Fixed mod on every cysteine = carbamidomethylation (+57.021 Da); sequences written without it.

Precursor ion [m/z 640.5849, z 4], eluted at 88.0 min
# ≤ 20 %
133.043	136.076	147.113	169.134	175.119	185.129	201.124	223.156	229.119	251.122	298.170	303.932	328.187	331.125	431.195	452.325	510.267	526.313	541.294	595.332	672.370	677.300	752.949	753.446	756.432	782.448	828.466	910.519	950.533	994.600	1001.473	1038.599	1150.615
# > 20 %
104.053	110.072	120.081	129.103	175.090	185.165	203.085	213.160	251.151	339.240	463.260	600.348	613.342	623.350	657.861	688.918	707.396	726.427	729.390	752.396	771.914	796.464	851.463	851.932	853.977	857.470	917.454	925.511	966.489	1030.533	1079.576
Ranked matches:
#1 RQIQSLMCEVDGLRGTNEALLR | 90%
Intensity explained: 29%
Cleavages seen: 9 of 21
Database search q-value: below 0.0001
Protein match: Peripherin (Prph, G3X981)
Species: Mus musculus
Peaks accounted for:
mz,ion
104.053,imm. M
133.043,imm. C(cam)
175.119,y1+
298.170,b5-H2O++
526.313,b4+
595.332,b5-H2O+
600.348,y11++
613.342,b5+
657.861,y12++
707.396,y13++
726.427,b6+
771.914,y14++
851.932,y15++
857.470,b7+
917.454,y16++
Further peaks fit a co-eluting peptide: MALDVEIATYR, 2+, precursor 641.33. Ions: b2+ 203.085, b4+ 431.195, y4+ 510.267, y5+ 623.350, y6+ 752.396, y7+ 851.463, y8+ 966.489, y9+ 1079.576, y10+ 1150.615

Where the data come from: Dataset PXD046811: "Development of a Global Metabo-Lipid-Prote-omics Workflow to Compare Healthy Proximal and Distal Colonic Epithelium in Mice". Species: Mus musculus. Conditions of this sample: genotype: wild type; health: healthy. Proteolysis: trypsin. For these measurements the instrument was Q Exactive HF-X and fragmentation was done by HCD.